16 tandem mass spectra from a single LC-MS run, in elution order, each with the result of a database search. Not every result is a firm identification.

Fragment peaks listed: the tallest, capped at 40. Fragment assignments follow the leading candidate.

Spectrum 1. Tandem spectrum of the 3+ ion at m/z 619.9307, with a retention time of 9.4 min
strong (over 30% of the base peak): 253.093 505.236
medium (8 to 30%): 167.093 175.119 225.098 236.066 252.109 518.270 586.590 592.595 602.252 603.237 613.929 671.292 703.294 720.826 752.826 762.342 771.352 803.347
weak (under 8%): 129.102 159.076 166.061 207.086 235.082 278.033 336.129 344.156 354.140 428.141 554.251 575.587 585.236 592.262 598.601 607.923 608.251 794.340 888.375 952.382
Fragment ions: 175.119 y1; 225.098 a2; 235.082 b2-H2O; 253.093 b2; 336.129 b3-H2O; 344.156 int QNT; 354.140 b3; 518.270 y4; 598.601 p-CH4SO(3+); 613.929 p-H2O(3+); 671.292 y12-CH4SO(2+); 703.294 y12(2+); 720.826 y13-CH4SO(2+); 752.826 y13(2+); 771.352 y14-CH4SO(2+); 794.340 y14-H2O(2+); 803.347 y14(2+); 888.375 y8-CH4SO; 952.382 y8
Candidate sequences:
- DHTVSATH[+57.0215]GDM[+15.9949]DQNTR | less likely
- DHTVSATHGD[+57.0215]M[+15.9949]DQNTR | less likely
- DHTVSATHGDM[+15.9949]D[+57.0215]QNTR | less likely
Too few site-determining ions to place the modification firmly.

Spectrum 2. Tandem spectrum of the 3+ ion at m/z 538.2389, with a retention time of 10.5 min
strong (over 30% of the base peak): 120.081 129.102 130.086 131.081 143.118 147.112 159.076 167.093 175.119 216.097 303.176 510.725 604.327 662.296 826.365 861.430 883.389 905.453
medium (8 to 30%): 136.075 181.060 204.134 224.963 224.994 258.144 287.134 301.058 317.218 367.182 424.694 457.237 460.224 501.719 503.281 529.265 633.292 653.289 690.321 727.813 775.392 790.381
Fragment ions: 131.081 a2; 136.075 imm Y; 159.076 b2; 175.119 y1; 303.176 y2; 501.719 y8-H2O(2+); 510.725 y8(2+); 633.292 y5; 653.289 y11-H2O(2+); 662.296 y11(2+); 727.813 y12(2+); 883.389 y7
Candidate sequences:
- GTMTTTHSYTGD[+57.0215]QR | more likely than not

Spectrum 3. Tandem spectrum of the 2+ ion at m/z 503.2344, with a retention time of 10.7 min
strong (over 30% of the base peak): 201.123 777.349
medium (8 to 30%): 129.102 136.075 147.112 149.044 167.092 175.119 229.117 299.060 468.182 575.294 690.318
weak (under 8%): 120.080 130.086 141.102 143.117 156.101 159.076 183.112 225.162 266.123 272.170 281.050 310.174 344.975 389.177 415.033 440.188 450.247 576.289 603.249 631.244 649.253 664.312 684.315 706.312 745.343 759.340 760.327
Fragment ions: 129.102 y1-H2O; 130.086 y1-NH3; 136.075 imm Y; 147.112 y1; 201.123 a2; 229.117 b2; 266.123 int AH[+57.0215]; 310.174 y2; 389.177 y6(2+); 468.182 int SDAH[+57.0215]; 575.294 y4; 690.318 y5; 759.340 y6-H2O; 760.327 y6-NH3; 777.349 y6
Candidate sequences:
- DISDAH[+57.0215]YK | more likely than not

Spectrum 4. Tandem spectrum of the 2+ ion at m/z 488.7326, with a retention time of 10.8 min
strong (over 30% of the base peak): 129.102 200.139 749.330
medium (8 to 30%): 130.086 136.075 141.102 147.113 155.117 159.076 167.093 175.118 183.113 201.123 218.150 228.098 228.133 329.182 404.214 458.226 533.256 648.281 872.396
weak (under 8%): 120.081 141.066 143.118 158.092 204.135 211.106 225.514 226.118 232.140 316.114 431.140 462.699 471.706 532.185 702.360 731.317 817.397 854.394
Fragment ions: 129.102 y1-H2O; 130.086 y1-NH3; 147.113 y1; 200.139 a2; 201.123 y2-NH3; 211.106 b2-NH3; 218.150 y2; 228.133 b2; 316.114 int EE[+57.0215]; 329.182 b3; 404.214 y3; 431.140 int DEE[+57.0215]; 532.185 int TDEE[+57.0215]; 533.256 y4; 648.281 y5; 731.317 y6-H2O; 749.330 y6
Candidate sequences:
- NLTDEE[+57.0215]AK | more likely than not
- NLTDE[+57.0215]EAK | less likely
Too few site-determining ions to place the modification firmly.

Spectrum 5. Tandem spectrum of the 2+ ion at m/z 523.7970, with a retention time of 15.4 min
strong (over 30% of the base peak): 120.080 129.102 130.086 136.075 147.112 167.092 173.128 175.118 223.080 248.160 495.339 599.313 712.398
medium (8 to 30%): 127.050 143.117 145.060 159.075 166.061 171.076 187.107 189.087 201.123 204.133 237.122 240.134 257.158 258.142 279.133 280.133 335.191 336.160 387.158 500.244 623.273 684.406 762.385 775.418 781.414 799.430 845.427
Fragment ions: 129.102 y1-H2O; 130.086 y1-NH3; 147.112 y1; 248.160 y2; 335.191 y3; 387.158 b3; 500.244 b4; 599.313 b5; 684.406 a6; 712.398 b6; 781.414 b7-H2O; 799.430 b7
Candidate sequences:
- RS[+27.9949]DIVISTK | about even
- [+27.9949]-RSDIVISTK | less likely
Too few site-determining ions to place the modification firmly.

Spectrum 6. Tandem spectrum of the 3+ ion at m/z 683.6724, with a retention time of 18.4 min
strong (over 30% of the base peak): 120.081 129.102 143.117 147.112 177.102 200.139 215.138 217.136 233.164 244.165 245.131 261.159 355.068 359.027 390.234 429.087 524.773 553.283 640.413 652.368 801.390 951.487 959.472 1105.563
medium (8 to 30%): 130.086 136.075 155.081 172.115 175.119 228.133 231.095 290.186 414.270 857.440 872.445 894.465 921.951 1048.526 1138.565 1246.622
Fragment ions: 129.102 y1-H2O; 130.086 y1-NH3; 147.112 y1; 217.136 a2; 245.131 b2; 872.445 y8; 959.472 y9; 1246.622 y12
Candidate sequences:
- MLVGC[+57.0215]E[+14.0157]VTSVSATTTHVDK | less likely

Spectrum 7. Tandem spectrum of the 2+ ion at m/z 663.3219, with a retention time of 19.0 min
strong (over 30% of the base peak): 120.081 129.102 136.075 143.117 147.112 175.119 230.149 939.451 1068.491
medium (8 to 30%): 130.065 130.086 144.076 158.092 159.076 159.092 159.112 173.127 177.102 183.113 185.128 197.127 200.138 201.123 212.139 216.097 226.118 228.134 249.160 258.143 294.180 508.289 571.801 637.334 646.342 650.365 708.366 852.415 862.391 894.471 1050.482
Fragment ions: 120.081 imm F; 158.092 y1-NH3; 175.119 y1; 200.138 int LN-CO; 228.134 int LN; 230.149 a2; 258.143 b2; 650.365 y5; 852.415 y7; 939.451 y8; 1050.482 b9; 1068.491 y9
Candidate sequences:
- [+57.0215]-SIESSDLNFTR | about even

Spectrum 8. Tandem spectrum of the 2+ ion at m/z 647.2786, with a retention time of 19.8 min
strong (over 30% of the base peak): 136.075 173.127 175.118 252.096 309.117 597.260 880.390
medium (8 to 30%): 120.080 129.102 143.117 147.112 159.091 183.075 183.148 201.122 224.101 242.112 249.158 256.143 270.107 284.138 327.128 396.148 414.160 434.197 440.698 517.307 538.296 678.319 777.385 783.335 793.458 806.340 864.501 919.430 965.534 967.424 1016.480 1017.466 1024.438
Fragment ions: 136.075 imm Y; 159.091 imm W; 175.118 y1; 183.075 b2; 242.112 a3; 252.096 b3-H2O; 256.143 int PW-CO; 270.107 b3; 284.138 int PW; 309.117 b4-H2O; 327.128 b4; 396.148 b5-H2O; 414.160 b5; 434.197 y4; 440.698 y7(2+); 597.260 y5; 783.335 y6; 880.390 y7; 967.424 y8; 1024.438 y9
Candidate sequences:
- [+27.9949]-GPSGSPWYGSDR | highly likely

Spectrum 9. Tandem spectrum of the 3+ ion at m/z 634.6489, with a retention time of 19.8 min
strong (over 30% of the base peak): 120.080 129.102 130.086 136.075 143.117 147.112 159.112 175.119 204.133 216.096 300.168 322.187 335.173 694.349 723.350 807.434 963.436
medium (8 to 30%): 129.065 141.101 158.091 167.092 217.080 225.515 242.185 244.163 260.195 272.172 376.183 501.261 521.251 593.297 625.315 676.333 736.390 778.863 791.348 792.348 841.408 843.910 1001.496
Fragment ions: 120.080 imm F; 158.091 y1-NH3; 175.119 y1; 216.096 b2; 322.187 y2; 501.261 y8(2+); 723.350 y12(2+); 736.390 y6; 778.863 y13-NH3(2+); 807.434 y7; 843.910 y14(2+)
Candidate sequences:
- TNIQESDLH[+57.0215]ATALEFR | about even

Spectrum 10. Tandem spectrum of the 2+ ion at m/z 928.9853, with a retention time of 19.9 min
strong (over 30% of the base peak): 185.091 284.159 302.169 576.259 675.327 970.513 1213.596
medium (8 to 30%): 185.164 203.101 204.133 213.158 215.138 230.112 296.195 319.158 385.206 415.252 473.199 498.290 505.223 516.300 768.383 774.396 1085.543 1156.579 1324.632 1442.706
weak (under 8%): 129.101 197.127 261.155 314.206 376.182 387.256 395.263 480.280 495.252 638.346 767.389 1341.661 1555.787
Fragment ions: 129.101 y1-H2O; 185.091 b2-H2O; 185.164 int VI-CO; 197.127 int PV; 203.101 b2; 204.133 y2; 213.158 int VI; 215.138 int IT; 230.112 int TQ; 284.159 b3-H2O; 296.195 int PVV; 302.169 b3; 314.206 int TVI; 376.182 y3; 387.256 a4; 395.263 int PVVV; 415.252 b4; 498.290 b5-H2O; 505.223 y4; 516.300 b5; 576.259 y5; 675.327 y6; 774.396 y7; 970.513 y9; 1085.543 y10; 1156.579 y11; 1213.596 y12; 1324.632 y13-NH3; 1341.661 y13; 1442.706 y14; 1555.787 y15
Candidate sequences:
- TTVITQGADPVVVAED[+57.0215]GK | about even
- TTVITQGADPVVVAE[+57.0215]DGK | less likely
Too few site-determining ions to place the modification firmly.

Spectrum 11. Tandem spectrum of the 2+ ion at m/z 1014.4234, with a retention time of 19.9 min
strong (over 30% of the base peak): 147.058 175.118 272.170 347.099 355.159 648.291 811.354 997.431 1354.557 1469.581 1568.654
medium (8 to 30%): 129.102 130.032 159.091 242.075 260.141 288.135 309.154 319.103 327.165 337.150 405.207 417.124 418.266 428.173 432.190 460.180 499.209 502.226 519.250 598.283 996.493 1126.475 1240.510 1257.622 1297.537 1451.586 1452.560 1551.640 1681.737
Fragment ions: 159.091 imm W; 175.118 y1; 260.141 int C[+71.0371]I-CO; 288.135 int C[+71.0371]I; 319.103 a3; 347.099 b3; 405.207 y3; 432.190 a4; 460.180 b4; 502.226 y4-NH3; 519.250 y4; 648.291 y5; 811.354 y6; 997.431 y7; 1126.475 y8; 1240.510 y9; 1297.537 y10; 1354.557 y11; 1451.586 y12-H2O; 1452.560 y12-NH3; 1469.581 y12; 1568.654 y13; 1681.737 y14
Candidate sequences:
- GDC[+71.0371]IVDGGNEWYENTER | more likely than not

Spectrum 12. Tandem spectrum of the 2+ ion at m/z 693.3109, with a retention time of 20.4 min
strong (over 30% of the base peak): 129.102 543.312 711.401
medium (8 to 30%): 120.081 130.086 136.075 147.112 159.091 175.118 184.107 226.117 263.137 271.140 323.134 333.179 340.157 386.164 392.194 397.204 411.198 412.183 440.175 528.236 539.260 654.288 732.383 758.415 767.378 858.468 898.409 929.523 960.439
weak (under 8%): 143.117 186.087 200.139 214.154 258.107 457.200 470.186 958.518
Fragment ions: 120.081 imm F; 129.102 y1-H2O; 130.086 y1-NH3; 147.112 y1; 200.139 y2-H2O; 392.194 y3; 470.186 b4-H2O; 539.260 y4; 654.288 y5; 767.378 y6; 898.409 y7
Candidate sequences:
- ETQEMLDFC[+71.0371]AK | more likely than not

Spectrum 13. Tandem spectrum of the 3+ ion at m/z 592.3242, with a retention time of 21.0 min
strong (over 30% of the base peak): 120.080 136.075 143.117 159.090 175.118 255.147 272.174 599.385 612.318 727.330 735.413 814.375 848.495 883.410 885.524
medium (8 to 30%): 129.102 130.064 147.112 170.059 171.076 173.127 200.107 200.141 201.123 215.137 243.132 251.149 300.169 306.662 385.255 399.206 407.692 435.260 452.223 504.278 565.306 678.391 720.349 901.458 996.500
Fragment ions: 175.118 y1; 200.107 y3(2+); 306.662 y6(2+); 399.206 y3; 407.692 y8(2+); 452.223 b4; 565.306 b5; 612.318 y6; 678.391 b6; 735.413 b7; 814.375 y8; 848.495 b8
Candidate sequences:
- GTVH[+57.0215]LIGLLSDGGVHSR | about even
- [+57.0215]-GTVHLIGLLSDGGVHSR | less likely
Too few site-determining ions to place the modification firmly.

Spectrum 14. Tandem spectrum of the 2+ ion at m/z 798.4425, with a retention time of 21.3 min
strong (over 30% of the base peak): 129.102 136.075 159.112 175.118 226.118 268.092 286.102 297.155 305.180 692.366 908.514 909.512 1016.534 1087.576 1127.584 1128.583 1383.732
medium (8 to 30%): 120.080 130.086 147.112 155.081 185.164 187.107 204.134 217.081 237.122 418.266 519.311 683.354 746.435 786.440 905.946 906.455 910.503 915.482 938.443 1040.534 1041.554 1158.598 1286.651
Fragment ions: 175.118 y1; 185.164 a2; 226.118 int PGA; 297.155 int PGAA; 683.354 y13-H2O(2+); 692.366 y13(2+); 786.440 y6; 915.482 y7; 1016.534 y8; 1087.576 y9; 1158.598 y10; 1286.651 y12; 1383.732 y13
Candidate sequences:
- IVPGAAATEIE[+57.0215]LAQR | more likely than not

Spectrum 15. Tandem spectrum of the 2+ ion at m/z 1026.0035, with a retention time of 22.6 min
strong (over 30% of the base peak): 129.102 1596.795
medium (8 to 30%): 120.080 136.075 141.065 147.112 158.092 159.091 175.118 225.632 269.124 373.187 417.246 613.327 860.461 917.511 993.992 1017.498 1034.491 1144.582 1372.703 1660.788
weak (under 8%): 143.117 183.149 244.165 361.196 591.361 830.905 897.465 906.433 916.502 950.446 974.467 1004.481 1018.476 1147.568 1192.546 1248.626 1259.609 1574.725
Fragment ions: 120.080 imm F; 158.092 y1-NH3; 175.118 y1; 373.187 b3-H2O; 417.246 y3; 830.905 y14(2+); 906.433 y7; 993.992 p-CH4SO(2+); 1017.498 b9; 1034.491 y8; 1147.568 y9; 1248.626 y10; 1259.609 b11; 1372.703 b12; 1596.795 y14-CH4SO; 1660.788 y14
Candidate sequences:
- [+27.9949]-SFKPNNSTIQNLM[+15.9949]DIER | more likely than not
- S[+27.9949]FKPNNSTIQNLM[+15.9949]DIER | less likely
Too few site-determining ions to place the modification firmly.

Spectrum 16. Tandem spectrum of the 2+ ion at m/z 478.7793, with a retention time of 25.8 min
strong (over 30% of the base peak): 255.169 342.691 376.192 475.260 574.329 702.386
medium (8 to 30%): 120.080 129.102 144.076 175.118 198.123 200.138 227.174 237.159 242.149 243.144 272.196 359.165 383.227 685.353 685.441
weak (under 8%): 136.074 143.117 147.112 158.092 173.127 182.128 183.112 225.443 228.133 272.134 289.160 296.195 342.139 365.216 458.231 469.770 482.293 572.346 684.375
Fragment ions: 158.092 y1-NH3; 175.118 y1; 200.138 int QV-CO; 227.174 a2; 228.133 int QV; 237.159 b2-H2O; 242.149 int IQ; 255.169 b2; 272.134 y2-NH3; 289.160 y2; 342.691 y6-H2O(2+); 359.165 y3-NH3; 365.216 b3-H2O; 376.192 y3; 383.227 b3; 458.231 y4-NH3; 469.770 p-H2O(2+); 475.260 y4; 482.293 b4; 574.329 y5; 684.375 y6-H2O; 685.353 y6-NH3; 702.386 y6
Candidate sequences:
- [+27.9949]-IIQVVSNR | more likely than not

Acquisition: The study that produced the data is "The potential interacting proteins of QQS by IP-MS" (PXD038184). Source species: Arabidopsis thaliana. Sample conditions: material: anthers; time: flower stage 12-15; extract: immunoprecipitate. Protein digestion was performed with trypsin. Which instrument and fragmentation? LTQ and HCD.